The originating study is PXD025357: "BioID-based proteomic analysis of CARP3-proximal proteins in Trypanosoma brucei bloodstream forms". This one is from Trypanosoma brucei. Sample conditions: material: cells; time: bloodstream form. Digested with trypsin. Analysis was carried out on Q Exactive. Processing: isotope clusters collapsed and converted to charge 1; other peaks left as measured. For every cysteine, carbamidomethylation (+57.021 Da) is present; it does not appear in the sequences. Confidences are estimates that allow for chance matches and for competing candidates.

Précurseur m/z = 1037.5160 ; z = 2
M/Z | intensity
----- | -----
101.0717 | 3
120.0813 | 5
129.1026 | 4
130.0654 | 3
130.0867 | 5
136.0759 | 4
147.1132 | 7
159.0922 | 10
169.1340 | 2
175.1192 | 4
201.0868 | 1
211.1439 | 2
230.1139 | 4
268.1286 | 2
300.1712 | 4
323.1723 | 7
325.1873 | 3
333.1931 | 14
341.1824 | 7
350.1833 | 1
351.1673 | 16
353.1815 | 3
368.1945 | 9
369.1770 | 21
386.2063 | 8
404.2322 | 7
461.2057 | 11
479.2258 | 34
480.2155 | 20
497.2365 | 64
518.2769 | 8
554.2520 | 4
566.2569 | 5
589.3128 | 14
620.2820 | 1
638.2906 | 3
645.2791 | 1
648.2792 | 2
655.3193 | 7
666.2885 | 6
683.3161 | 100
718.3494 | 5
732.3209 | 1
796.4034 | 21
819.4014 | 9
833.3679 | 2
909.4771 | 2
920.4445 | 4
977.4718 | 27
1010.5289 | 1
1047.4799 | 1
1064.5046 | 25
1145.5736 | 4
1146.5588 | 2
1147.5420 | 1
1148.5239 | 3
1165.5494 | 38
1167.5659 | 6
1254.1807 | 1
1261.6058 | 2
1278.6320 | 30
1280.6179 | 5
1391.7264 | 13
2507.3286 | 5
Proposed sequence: unidentified